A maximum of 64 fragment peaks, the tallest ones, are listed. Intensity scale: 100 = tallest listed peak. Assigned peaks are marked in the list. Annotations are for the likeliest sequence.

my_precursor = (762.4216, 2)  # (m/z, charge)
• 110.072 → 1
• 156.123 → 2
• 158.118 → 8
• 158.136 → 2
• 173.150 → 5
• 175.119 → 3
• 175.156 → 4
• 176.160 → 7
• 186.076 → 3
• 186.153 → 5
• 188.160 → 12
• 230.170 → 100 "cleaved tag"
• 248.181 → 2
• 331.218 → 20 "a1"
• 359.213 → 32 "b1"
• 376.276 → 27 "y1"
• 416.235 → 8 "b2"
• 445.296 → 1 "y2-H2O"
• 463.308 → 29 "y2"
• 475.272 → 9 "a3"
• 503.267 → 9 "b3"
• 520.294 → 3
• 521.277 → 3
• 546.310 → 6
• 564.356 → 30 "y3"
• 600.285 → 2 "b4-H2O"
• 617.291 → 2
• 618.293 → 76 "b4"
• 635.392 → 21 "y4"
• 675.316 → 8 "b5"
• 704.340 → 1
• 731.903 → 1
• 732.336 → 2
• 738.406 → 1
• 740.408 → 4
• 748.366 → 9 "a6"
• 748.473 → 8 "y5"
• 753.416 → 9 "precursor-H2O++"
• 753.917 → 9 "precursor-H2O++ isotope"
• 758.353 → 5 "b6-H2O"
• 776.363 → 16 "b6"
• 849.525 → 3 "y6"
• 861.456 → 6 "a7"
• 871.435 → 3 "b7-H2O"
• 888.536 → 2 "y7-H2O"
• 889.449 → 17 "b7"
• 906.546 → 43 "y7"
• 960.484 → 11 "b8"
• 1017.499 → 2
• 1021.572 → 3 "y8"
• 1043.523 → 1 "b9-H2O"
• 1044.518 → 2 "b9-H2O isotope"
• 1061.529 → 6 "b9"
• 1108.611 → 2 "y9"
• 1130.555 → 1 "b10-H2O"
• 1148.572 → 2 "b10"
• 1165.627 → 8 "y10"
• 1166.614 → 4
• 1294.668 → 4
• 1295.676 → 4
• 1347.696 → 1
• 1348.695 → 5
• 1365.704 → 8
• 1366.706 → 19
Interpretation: (tmt)-EGSDGTLATSK(tmt)
Estimated probability: 99%
Mods: a TMT 6/10/11-plex tag on the N-terminus and a TMT 6/10/11-plex tag on K11
Formula: C58[13C]8H112N14[15N]2O24
Calculated mass: 1522.8244 Da
Precursor mass error: +2.8 ppm
Share of listed intensity explained: 81%
Backbone bonds with an ion: 10 of 10
Residues whose order the peaks leave open: none

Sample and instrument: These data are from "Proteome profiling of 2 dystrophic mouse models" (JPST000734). In terms of species, the sample is from Mus musculus. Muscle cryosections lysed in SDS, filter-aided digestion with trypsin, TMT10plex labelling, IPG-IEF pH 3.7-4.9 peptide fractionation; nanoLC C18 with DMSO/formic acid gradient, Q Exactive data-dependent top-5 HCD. Conditions of this sample: strain: C57BL/6 background; material: tibialis anterior muscle; health: mixed: healthy and Duchenne muscular dystrophy models; time: 16 weeks of age; multiplexed genotypes: wild type, mdx, mdx52 (3 mice each); fraction: IEF fraction 30. Cleavage enzyme: trypsin. The peptide ions were fragmented by HCD; the mass spectrometer was Q Exactive.